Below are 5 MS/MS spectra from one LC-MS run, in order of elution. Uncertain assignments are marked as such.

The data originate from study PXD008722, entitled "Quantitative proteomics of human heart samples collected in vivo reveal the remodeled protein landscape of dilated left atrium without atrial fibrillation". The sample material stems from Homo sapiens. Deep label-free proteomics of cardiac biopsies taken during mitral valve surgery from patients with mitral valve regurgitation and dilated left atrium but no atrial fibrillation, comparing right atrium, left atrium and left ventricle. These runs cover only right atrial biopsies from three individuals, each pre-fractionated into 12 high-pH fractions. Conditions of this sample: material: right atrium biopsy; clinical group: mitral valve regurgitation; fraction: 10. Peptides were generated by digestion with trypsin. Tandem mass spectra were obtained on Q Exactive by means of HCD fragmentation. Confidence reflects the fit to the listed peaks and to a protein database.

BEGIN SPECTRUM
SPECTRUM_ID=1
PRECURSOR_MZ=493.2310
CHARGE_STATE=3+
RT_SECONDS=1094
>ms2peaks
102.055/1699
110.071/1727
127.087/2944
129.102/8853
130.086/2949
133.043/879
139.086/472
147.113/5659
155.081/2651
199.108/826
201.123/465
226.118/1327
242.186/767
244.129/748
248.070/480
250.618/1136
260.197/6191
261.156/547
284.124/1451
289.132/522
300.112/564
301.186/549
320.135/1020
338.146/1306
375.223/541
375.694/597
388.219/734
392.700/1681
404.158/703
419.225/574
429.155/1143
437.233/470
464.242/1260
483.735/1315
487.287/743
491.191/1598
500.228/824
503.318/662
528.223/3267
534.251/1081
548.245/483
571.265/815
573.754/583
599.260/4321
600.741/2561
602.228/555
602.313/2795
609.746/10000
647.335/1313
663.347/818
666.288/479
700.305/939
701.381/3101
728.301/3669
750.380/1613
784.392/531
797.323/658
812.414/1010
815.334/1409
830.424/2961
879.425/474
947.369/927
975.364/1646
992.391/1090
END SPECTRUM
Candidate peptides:
  C(pyrocam)REVAESC(cam)KDIK (confidence 75%)
Peaks accounted for: 147.113 (y1) | 260.197 (y2) | 375.223 (y3) | 503.318 (y4) | 663.347 (y5) | 750.380 (y6) | 375.694 (y6²⁺) | 879.425 (y7) | 300.112 (b2) | 429.155 (b3) | 528.223 (b4) | 599.260 (b5) | 728.301 (b6) | 815.334 (b7) | 975.364 (b8) | 609.746 (b10²⁺) | 666.288 (b11²⁺) | 129.102 (y1-H2O) | 130.086 (y1-NH3) | 242.186 (y2-H2O) | 797.323 (b7-H2O) | 600.741 (b10-H2O²⁺) | 500.228 (a4) | 571.265 (a5) | 700.305 (a6) | 947.369 (a8) | 244.129 (internal KD) | 248.070 (internal SC(cam)) | 289.132 (internal C(cam)K) | 404.158 (internal C(cam)KD) | 491.191 (internal SC(cam)KD) | 102.055 (immonium E) | 133.043 (immonium C(cam))

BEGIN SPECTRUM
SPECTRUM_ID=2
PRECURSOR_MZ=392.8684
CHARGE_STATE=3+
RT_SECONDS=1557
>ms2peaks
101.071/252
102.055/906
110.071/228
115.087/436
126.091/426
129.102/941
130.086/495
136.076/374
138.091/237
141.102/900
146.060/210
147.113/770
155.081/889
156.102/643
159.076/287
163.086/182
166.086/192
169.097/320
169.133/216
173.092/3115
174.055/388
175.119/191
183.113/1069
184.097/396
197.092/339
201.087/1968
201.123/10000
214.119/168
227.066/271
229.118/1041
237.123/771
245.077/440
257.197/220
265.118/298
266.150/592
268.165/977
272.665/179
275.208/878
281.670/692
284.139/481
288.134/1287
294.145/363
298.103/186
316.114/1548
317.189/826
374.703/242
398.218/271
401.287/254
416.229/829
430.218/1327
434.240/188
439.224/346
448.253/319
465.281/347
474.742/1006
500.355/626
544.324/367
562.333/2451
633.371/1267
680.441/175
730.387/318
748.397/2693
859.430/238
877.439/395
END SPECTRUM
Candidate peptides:
  DLAEDAPW(kyn)KK (confidence 90%)
Molecular formula: C52H81N13O18 | Monoisotopic mass: 1175.5823 Da | Precursor mass error: +0.9 ppm
Peaks accounted for: 147.113 (y1) | 275.208 (y2) | 465.281 (y3) | 562.333 (y4) | 281.670 (y4²⁺) | 633.371 (y5) | 317.189 (y5²⁺) | 748.397 (y6) | 374.703 (y6²⁺) | 877.439 (y7) | 439.224 (y7²⁺) | 474.742 (y8²⁺) | 229.118 (b2) | 129.102 (y1-H2O) | 130.086 (y1-NH3) | 257.197 (y2-H2O) | 448.253 (y3-NH3) | 544.324 (y4-H2O) | 730.387 (y6-H2O) | 859.430 (y7-H2O) | 430.218 (y7-H2O²⁺) | 201.123 (a2) | 141.102 (internal AP-CO) | 169.097 (internal AP) | 173.092 (internal AE-CO) | 201.087 (internal AE) | 227.066 (internal ED-H2O) | 245.077 (internal ED) | 288.134 (internal PW(kyn)) | 298.103 (internal AED-H2O) | 316.114 (internal AED) | 416.229 (internal PW(kyn)K) | 102.055 (immonium E)

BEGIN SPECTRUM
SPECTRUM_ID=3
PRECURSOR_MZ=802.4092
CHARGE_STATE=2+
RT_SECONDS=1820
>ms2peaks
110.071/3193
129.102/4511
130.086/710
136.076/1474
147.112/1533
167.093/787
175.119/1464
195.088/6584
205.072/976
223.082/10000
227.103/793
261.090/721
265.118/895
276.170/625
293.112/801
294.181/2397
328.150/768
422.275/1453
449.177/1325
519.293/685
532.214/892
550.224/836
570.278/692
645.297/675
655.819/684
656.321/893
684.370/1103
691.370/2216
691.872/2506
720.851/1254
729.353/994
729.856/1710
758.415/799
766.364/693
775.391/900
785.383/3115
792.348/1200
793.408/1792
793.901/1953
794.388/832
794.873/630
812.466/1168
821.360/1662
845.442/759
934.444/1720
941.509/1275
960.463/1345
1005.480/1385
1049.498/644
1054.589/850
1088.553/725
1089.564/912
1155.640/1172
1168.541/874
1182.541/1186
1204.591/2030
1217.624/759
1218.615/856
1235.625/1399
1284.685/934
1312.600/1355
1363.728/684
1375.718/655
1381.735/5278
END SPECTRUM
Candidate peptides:
  (fo)-GHPETLEKFDKFK (confidence 85%)
Molecular formula: C74H110N18O22 | Monoisotopic mass: 1602.8042 Da | Precursor mass error: -0.2 ppm
Peaks accounted for: 147.112 (y1) | 294.181 (y2) | 422.275 (y3) | 684.370 (y5) | 812.466 (y6) | 941.509 (y7) | 1054.589 (y8) | 1155.640 (y9) | 1284.685 (y10) | 1381.735 (y11) | 691.370 (y11²⁺) | 223.082 (b2) | 449.177 (b4) | 550.224 (b5) | 792.348 (b7) | 1182.541 (b10) | 655.819 (b11²⁺) | 729.353 (b12²⁺) | 129.102 (y1-H2O) | 130.086 (y1-NH3) | 276.170 (y2-H2O) | 519.293 (y4-H2O) | 1363.728 (y11-H2O) | 205.072 (b2-H2O) | 532.214 (b5-H2O) | 645.297 (b6-H2O) | 1049.498 (b9-H2O) | 195.088 (a2) | 793.408 (p-H2O²⁺) | 793.901 (p-NH3²⁺) | 227.103 (internal PE) | 328.150 (internal PET) | 570.278 (internal PETLE) | 110.071 (immonium H) | 656.321 (b11²⁺ iso1) | 691.872 (y11²⁺ iso1) | 729.856 (b12²⁺ iso1)

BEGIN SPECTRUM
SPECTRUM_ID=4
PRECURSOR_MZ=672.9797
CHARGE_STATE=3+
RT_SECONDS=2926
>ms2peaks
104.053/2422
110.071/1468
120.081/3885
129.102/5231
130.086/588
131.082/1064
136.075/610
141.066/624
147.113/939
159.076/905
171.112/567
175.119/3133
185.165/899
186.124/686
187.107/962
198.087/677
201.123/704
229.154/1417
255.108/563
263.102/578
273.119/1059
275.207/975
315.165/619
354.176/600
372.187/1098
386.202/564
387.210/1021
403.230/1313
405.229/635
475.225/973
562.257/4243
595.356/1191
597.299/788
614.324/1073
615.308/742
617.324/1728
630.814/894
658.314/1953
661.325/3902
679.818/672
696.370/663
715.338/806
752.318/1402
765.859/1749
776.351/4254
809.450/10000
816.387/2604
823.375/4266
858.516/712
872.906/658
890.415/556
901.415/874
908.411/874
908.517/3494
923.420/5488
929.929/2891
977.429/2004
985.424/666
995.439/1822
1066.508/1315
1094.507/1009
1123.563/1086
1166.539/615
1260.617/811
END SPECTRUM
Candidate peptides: no peptide assigned

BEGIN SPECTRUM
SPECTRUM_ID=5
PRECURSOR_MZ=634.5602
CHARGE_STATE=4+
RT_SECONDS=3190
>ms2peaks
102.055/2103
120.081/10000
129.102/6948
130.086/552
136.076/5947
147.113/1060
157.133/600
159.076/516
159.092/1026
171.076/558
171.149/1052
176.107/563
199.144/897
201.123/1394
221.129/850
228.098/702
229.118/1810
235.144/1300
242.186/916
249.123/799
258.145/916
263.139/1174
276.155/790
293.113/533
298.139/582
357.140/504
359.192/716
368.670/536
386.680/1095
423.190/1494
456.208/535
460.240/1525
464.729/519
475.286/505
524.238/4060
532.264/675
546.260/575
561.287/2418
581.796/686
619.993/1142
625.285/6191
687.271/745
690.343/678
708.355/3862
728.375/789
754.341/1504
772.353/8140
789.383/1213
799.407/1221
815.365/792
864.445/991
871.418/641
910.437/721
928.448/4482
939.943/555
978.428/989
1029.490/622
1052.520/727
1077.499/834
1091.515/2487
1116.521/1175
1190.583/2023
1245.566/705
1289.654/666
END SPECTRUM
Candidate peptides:
  IKWGDAGAEYVVESTGVFTTM(ox)EK isolated at M+1 (confidence 99%)
Molecular formula: C113H172N26O38S | Monoisotopic mass: 2533.2047 Da
Peaks accounted for: 147.113 (y1) | 276.155 (y2) | 423.190 (y3) | 524.238 (y4) | 625.285 (y5) | 772.353 (y6) | 386.680 (y6²⁺) | 871.418 (y7) | 1029.490 (y9) | 1116.521 (y10) | 1245.566 (y11) | 242.186 (b2) | 728.375 (b7) | 799.407 (b8) | 928.448 (b9) | 464.729 (b9²⁺) | 1091.515 (b10) | 546.260 (b10²⁺) | 1190.583 (b11) | 1289.654 (b12) | 129.102 (y1-H2O) | 130.086 (y1-NH3) | 258.145 (y2-H2O) | 359.192 (y3-CH4SO) | 460.240 (y4-CH4SO) | 561.287 (y5-CH4SO) | 708.355 (y6-CH4SO) | 754.341 (y6-H2O) | 864.445 (y8-CH4SO) | 1052.520 (y10-CH4SO) | 910.437 (b9-H2O) | 159.076 (internal TG) | 171.149 (internal VV-CO) | 199.144 (internal VV) | 201.123 (internal VE-CO) | 221.129 (internal FT-CO) | 229.118 (internal VE) | 235.144 (internal YV-CO) | 249.123 (internal FT) | 263.139 (internal YV) | 293.113 (internal EY) | 102.055 (immonium E) | 120.081 (immonium F) | 136.076 (immonium Y) | 159.092 (immonium W)